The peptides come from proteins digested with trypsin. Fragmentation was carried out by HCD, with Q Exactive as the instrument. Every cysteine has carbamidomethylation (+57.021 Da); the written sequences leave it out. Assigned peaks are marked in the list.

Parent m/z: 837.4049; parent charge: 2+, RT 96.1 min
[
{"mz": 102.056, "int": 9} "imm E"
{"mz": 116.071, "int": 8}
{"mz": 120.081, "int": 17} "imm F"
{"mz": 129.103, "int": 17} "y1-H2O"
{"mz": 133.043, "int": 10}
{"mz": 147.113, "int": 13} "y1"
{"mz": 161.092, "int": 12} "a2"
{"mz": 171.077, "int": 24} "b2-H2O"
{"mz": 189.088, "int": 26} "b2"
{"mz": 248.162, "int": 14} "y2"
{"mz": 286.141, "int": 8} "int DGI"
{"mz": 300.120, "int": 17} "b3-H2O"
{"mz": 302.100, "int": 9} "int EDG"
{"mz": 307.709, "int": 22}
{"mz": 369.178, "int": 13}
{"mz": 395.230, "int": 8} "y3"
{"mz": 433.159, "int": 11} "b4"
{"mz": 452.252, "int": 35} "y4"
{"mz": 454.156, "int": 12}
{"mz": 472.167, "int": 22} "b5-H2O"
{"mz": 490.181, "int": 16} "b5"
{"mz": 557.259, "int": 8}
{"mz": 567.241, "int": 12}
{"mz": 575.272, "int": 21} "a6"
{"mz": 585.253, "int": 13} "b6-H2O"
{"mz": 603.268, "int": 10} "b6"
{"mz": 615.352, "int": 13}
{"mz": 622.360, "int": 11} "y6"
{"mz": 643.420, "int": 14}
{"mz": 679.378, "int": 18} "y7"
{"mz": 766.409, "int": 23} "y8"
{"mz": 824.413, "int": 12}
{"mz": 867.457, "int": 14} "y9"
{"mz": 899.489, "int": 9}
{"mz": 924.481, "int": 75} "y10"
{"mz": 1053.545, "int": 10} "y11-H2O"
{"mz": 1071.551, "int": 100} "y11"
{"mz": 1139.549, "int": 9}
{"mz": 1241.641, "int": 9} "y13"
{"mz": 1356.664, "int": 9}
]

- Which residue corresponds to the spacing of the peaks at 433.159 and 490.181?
  The gap comes to 57.022. The residue that fits is glycine (G), residue mass 57.021.

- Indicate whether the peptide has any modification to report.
  Negative.

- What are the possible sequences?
  STEDGIFGTSGGIGFTK
Probability: 0.99
Alternatives: n/a

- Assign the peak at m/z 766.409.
  The m/z 766.409 peak is y8, meaning the last 8 residues (SGGIGFTK), charge 1+.

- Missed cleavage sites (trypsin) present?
  No site was missed.